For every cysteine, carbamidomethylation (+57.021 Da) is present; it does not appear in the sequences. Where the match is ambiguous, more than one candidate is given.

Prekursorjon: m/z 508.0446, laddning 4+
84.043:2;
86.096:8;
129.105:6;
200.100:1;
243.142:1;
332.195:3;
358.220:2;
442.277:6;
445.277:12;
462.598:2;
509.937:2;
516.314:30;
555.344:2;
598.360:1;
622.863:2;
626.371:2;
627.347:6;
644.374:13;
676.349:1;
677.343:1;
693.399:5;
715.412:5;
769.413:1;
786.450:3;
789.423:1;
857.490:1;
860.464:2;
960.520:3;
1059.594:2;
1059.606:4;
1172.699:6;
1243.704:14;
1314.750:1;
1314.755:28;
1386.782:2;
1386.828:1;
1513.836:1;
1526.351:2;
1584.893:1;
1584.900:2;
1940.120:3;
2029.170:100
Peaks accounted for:
332.195: y3+
445.277: y4+
516.314: y5+
644.374: y6+
715.412: y7+
786.450: y8+
857.490: y9+
960.520: b10+
1059.594: b11+
1172.699: b12+
1243.704: b13+
1314.755: b14+
693.399: b15++
462.598: b15+++
1513.836: b16+
1584.893: b17+
1940.120: b20+
627.347: y6-NH3+
769.413: y8-NH3+
129.105: a2+
2029.170: p+
86.096: imm L/I
Call: GVKVPGHVDAVLAAAQALNKA
Confidence: secure, 99%
Other possibilities: none
Mods: none | Chemical formula: C90H153N27O26 | Matched intensity: 87% | Backbone bonds with an ion: 10 of 20

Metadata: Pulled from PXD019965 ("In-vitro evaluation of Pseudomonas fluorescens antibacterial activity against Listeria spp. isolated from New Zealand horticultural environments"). In terms of species, the sample is from Pseudomonas fluorescens. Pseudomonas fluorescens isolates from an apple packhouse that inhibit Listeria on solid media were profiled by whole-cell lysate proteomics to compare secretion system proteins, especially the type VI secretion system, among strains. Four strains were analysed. Sample details: material: cells; medium: BHI broth; time: 24 h growth; extract: whole-cell lysate, tryptic digest. For digestion, trypsin was used. Tandem mass spectra were obtained on TripleTOF 6600.